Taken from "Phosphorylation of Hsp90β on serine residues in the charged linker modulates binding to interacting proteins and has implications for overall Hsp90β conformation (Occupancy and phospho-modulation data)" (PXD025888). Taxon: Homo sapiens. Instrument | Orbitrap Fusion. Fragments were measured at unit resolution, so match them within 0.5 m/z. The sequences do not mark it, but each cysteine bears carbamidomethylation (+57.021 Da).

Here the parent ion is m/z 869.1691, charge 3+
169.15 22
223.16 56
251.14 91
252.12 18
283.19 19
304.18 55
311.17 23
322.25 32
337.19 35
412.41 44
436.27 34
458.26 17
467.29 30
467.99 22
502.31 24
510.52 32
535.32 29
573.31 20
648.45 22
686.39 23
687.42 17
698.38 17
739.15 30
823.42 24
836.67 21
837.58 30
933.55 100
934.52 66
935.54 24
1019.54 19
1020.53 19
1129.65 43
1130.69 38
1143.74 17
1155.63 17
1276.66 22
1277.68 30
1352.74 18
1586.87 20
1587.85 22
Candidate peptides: none found